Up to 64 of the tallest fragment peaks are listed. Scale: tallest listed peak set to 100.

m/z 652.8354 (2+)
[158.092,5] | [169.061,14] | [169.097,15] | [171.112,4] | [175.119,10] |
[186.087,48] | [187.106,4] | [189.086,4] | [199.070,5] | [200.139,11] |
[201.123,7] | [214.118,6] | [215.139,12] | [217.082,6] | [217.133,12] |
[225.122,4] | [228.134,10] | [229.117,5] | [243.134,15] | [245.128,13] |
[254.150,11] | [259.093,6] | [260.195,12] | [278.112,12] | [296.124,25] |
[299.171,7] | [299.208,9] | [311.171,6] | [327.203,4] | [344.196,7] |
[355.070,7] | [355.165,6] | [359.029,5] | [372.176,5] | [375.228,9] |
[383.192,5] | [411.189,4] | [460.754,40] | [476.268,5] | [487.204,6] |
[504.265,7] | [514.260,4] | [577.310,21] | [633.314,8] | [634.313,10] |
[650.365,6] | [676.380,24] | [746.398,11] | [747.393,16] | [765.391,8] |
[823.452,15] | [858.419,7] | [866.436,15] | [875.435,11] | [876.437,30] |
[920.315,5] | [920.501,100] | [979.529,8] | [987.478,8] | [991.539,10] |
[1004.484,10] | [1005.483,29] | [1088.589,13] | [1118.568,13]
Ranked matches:
#1 ESPAPFVTMGLR - near certain, 99%
Error: -2.5 ppm
Protein: KaiC domain-containing protein (aq_204, O66582)
Protein positions: 107-118
Organism: Aquifex aeolicus
Peptide ends: one end was not made by the enzyme
Ions assigned: 158.092: y_1-17, 175.119: y_1, 189.086: a_2, 199.070: b_2-18, 217.082: b_2, 296.124: b_3-18, 344.196: internal PFV, 460.754: y_8(2+), 476.268: y_4, 577.310: y_5, 676.380: y_6, 823.452: y_7, 920.501: y_8, 991.539: y_9, 1088.589: y_10

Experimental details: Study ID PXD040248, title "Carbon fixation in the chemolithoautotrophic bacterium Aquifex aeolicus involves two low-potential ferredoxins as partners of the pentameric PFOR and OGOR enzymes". Organism(s): Aquifex aeolicus. Experimental condition: strain: VF5; material: cells; medium: SME mineral medium with thiosulfate under H2/CO2; time: late exponential phase; extract: total protein extract (5% SDS), S-Trap digestion. Digestion: trypsin. MS2 spectra: HCD, acquired on Q Exactive.